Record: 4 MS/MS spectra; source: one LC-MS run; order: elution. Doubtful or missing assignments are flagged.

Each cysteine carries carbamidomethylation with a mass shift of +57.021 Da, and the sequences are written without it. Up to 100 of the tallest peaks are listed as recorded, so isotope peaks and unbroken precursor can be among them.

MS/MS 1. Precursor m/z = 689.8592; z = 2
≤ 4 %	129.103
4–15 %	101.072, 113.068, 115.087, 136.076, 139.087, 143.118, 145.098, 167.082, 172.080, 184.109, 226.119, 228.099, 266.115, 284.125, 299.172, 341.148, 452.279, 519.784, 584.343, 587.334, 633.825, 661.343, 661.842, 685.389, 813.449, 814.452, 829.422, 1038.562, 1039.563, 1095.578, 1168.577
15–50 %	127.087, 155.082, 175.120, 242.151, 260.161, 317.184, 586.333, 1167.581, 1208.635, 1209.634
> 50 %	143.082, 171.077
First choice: GP(+15.99)P(+15.99)GPQGATGPLGP(+15.99)K
Assignment confidence: 75%
Other contenders: other (confidence 25%)
Precursor neutral mass: 1377.704 Da
Peak assignments:
ion	m/z
Imm-Q	101.07
int GP-CO	127.09
y1-H2O	129.10
a2	143.08
int GP	155.08
b2	171.08
b2 iso1	172.08
int PQ	226.12
y2-H2O	242.15
y2	260.16
b3-H2O	266.12
b3	284.13
y3-H2O	299.17
y3	317.18
b4	341.15
y11^2+	519.78
y6	584.34
y14^2+	661.34
y14^2+ iso1	661.84
y7	685.39
y9	813.45
y9 iso1	814.45
y11	1038.56
y11 iso1	1039.56
y12	1095.58
y13	1208.64
y13 iso1	1209.63

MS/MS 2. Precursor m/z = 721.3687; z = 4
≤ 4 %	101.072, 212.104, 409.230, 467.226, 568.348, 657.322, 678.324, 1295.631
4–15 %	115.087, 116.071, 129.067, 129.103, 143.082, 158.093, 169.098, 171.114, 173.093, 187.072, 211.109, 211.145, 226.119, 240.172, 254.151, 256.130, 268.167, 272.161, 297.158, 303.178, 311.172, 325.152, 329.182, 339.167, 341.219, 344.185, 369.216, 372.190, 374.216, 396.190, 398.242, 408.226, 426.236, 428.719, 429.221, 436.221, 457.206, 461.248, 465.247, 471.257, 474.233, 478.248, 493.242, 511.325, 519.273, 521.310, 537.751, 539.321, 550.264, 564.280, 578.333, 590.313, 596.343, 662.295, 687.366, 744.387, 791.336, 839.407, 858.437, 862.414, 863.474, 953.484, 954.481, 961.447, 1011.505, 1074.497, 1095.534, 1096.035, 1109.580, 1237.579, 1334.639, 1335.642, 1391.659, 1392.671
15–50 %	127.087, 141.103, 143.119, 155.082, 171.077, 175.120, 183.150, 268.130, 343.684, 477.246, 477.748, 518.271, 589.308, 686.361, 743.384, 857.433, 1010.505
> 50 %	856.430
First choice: GLTGPIGPP(+15.99)GPAGANGEKGEVGPP(+15.99)GPAGSAGAR
Assignment confidence: 65%
Other contenders: other (confidence 35%)
Precursor neutral mass: 2881.446 Da
Peak assignments:
ion	m/z
int AG-CO	101.07
int GP-CO	127.09
int AG	129.07
int PA-CO	141.10
int P(+15.99)G-CO	143.08
a2	143.12
int GP	155.08
y1-NH3	158.09
int PA	169.10
int P(+15.99)G	171.08
b2	171.11
y1	175.12
int PI-CO	183.15
int GE	187.07
int PP(+15.99)	211.11
int PI	211.15
int GPA	226.12
b3-H2O	254.15
int TGP	256.13
int GPP(+15.99)	268.13
int GPI	268.17
b3	272.16
int PAGA	297.16
y3	303.18
b4-H2O	311.17
int GPP(+15.99)G	325.15
b4	329.18
int P(+15.99)GPA	339.17
y8^2+	343.68
y8^2+ iso1	344.19
int LTGP	369.22
int GEKG	372.19
y4	374.22
int P(+15.99)GPAG	396.19
a5	398.24
b5-H2O	408.23
b5-H2O iso1	409.23
b5	426.24
y10^2+	428.72
y10^2+ iso1	429.22
int PP(+15.99)GPA	436.22
y5	461.25
int P(+15.99)GPAGA	467.23
y11^2+	477.25
y11^2+ iso1	477.75
y11^2+ iso2	478.25
int PP(+15.99)GPAG	493.24
a6	511.33
y6	518.27
y6 iso1	519.27
b6-H2O	521.31
b6	539.32
a7	568.35
b7-H2O	578.33
y7	589.31
y7 iso1	590.31
b7	596.34
y8	686.36
y8 iso1	687.37
y9	743.38
y9 iso1	744.39
y10-NH3	839.41
y10	856.43
y10 iso1	857.43
y10 iso2	858.44
b10	863.47
y11	953.48
y11 iso1	954.48
y12	1010.51
y12 iso1	1011.51
y25^2+	1095.53
y25^2+ iso1	1096.04
y13	1109.58
y15	1295.63

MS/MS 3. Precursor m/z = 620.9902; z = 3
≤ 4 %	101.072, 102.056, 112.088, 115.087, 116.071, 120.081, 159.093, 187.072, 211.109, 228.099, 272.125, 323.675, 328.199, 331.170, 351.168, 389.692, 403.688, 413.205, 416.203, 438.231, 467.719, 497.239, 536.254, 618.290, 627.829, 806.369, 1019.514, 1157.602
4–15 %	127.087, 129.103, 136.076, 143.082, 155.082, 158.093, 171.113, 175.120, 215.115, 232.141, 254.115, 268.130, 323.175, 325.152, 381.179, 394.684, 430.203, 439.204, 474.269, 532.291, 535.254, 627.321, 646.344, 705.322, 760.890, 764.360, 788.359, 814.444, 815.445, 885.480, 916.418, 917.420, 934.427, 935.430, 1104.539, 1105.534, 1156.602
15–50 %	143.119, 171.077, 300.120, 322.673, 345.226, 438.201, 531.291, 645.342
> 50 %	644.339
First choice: GIP(+15.99)GPP(+15.99)GPP(+15.99)GTAGLP(+15.99)GELGR
Assignment confidence: 65%
Other contenders: other (confidence 35%)
Precursor neutral mass: 1859.949 Da
Peak assignments:
ion	m/z
Imm-E	102.06
Imm-R-NH3	112.09
int GP-CO	127.09
int P(+15.99)G-CO	143.08
a2	143.12
int GP	155.08
y1-NH3	158.09
int P(+15.99)G	171.08
b2	171.11
y1	175.12
int GE	187.07
int PP(+15.99)	211.11
y2-NH3	215.12
y2	232.14
int P(+15.99)GT-H2O	254.12
int P(+15.99)GP	268.13
int P(+15.99)GT	272.13
int P(+15.99)GE	300.12
y6^2+	322.67
y6^2+ iso1	323.18
y6^2+ iso2	323.68
int GPP(+15.99)G	325.15
y3-NH3	328.20
y3	345.23
int P(+15.99)GPP(+15.99)	381.18
int LP(+15.99)GE	413.21
int P(+15.99)GPP(+15.99)G	438.20
int P(+15.99)GPP(+15.99)G iso1	439.20
y4	474.27
int PP(+15.99)GTAG	497.24
y5	531.29
y5 iso1	532.29
int P(+15.99)GPP(+15.99)GP	535.25
int P(+15.99)GPP(+15.99)GP iso1	536.25
y6	644.34
y6 iso1	645.34
y6 iso2	646.34
y16^2+	760.89
y8	814.44
y8 iso1	815.45
y9	885.48
b13	1104.54
b13 iso1	1105.53
y12	1156.60
y12 iso1	1157.60

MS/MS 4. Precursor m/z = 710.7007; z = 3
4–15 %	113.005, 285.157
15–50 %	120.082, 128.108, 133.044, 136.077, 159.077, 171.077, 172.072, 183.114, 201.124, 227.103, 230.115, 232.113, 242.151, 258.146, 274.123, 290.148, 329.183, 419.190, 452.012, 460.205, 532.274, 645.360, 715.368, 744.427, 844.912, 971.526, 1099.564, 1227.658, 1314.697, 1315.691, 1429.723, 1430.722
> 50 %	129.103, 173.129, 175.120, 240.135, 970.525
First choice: VTGAICVN(+0.98)SKEPEVLLEN(+0.98)R
Assignment confidence: 99%
Precursor error: +6.0 ppm
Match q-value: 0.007
Precursor neutral mass: 2129.080 Da
Peak assignments:
ion	m/z
Imm-C(cam)	133.04
int TG	159.08
a2	173.13
y1	175.12
b2-H2O	183.11
b2	201.12
int EP	227.10
int TGA	230.12
b3-H2O	240.14
int GAI	242.15
b3	258.15
int IC	274.12
y2	290.15
b4	329.18
y3	419.19
int N(+0.98)SKE	460.21
y4	532.27
y5	645.36
y12^2+	715.37
y6	744.43
y14^2+	844.91
y8	970.53
y8 iso1	971.53
y9	1099.56
y10	1227.66
y11	1314.70
y11 iso1	1315.69
y12	1429.72
y12 iso1	1430.72

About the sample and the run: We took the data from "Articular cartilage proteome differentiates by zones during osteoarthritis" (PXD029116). Species sampled: Homo sapiens. The sample: material: articular cartilage; extract: deep zone. Digestion: trypsin. MS/MS acquired on Q Exactive.